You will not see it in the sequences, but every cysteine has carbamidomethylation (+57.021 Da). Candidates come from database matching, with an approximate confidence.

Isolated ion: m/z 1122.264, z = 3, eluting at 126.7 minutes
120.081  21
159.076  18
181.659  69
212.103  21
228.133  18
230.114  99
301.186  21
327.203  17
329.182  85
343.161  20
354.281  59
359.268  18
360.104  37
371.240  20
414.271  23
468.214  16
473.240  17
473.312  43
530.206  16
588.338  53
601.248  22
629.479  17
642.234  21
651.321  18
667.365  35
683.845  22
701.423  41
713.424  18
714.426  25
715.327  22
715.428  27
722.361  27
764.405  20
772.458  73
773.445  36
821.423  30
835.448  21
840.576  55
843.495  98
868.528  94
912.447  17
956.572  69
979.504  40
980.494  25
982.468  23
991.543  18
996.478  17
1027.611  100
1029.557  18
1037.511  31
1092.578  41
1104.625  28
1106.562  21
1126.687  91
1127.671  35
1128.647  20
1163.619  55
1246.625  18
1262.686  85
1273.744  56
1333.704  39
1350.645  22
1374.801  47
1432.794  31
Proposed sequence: TGAVIGSNAAHIAVAVDEDAQTFVAIAAIDNLVK
Posterior probability: 99%
Modified residues: none | Formula: C148H242N40O49 | Intensity explained: 59% | Cleavages seen: 20 of 33 | Precursor neutral mass: 3363.770 Da
Fragment matches:
120.081  21 = imm(F)
159.076  18 = b2
181.659  69 = unknown
212.103  21 = b3-H2O
228.133  18 = int NL
230.114  99 = b3
301.186  21 = a4
327.203  17 = int NLV
329.182  85 = b4
343.161  20 = int IDN
354.281  59 = unknown
359.268  18 = y3
360.104  37 = int DED
371.240  20 = unknown
414.271  23 = unknown
468.214  16 = unknown
473.240  17 = unknown
473.312  43 = y4
530.206  16 = unknown
588.338  53 = y5
601.248  22 = unknown
629.479  17 = unknown
642.234  21 = unknown
651.321  18 = unknown
667.365  35 = b15++
683.845  22 = unknown
701.423  41 = y6
713.424  18 = unknown
714.426  25 = unknown
715.327  22 = unknown
715.428  27 = unknown
722.361  27 = unknown
764.405  20 = unknown
772.458  73 = y7
773.445  36 = unknown
821.423  30 = unknown
835.448  21 = unknown
840.576  55 = unknown
843.495  98 = y8
868.528  94 = unknown
912.447  17 = unknown
956.572  69 = y9
979.504  40 = b11
980.494  25 = unknown
982.468  23 = unknown
991.543  18 = unknown
996.478  17 = unknown
1027.611  100 = y10
1029.557  18 = unknown
1037.511  31 = b22-H2O++
1092.578  41 = b12
1104.625  28 = unknown
1106.562  21 = unknown
1126.687  91 = y11
1127.671  35 = unknown
1128.647  20 = unknown
1163.619  55 = b13
1246.625  18 = unknown
1262.686  85 = b14
1273.744  56 = y12
1333.704  39 = b15
1350.645  22 = unknown
1374.801  47 = y13
1432.794  31 = b16

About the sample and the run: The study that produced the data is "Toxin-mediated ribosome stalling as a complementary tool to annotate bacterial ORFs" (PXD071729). The sample was prepared from Mycobacterium tuberculosis H37Rv. Enzyme: trypsin. What were the spectra measured on? Orbitrap Eclipse.